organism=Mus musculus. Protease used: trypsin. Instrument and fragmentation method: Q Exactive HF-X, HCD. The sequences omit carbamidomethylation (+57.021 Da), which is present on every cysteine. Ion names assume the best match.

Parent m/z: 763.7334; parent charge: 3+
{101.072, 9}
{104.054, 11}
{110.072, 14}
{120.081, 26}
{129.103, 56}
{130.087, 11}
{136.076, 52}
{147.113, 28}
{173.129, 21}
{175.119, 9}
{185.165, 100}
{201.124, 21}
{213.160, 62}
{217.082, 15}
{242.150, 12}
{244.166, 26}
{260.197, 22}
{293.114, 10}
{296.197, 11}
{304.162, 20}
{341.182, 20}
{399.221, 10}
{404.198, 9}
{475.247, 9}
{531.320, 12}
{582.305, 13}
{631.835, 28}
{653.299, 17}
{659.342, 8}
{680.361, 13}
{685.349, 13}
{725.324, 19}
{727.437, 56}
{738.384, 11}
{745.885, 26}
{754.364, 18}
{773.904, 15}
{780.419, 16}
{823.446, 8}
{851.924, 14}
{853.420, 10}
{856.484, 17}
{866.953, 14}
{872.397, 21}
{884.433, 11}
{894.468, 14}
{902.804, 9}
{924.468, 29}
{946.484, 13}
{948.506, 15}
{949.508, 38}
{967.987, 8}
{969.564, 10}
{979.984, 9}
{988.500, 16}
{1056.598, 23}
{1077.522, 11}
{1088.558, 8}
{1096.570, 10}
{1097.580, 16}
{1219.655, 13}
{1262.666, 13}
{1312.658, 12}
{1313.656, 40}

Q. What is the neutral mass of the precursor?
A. Take the m/z, subtract 1.00728, multiply what remains by 3, and you get 2288.178 Da.

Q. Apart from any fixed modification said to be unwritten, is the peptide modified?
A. Nope.

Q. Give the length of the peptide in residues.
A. Peptide length = 21 residues.

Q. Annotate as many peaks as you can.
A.
y1 +R 175.119
y2 +E 304.162
y5 +PHD 653.299
y7 +VT 853.420
y13^2 738.384
y14^2 +A 773.904
y15^2 +V 823.446
y16^2 +S 866.953
y17^2 +D 924.468
y18^2 +Q 988.500
y20^2 +SL 1088.558
b2 +LS 201.124
y18-NH3^2 979.984
b3-H2O 296.197
a2 173.129
imm Q 101.072
imm H 110.072

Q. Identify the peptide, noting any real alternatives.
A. LSLQDSVATLALSHVTPHDER [0.99]

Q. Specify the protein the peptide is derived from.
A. Cell surface glycoprotein MUC18 (Mcam, Q8R2Y2), residues 94 to 114.

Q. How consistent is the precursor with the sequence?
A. From the calculated m/z, 763.7326, an error of +1.0 ppm follows.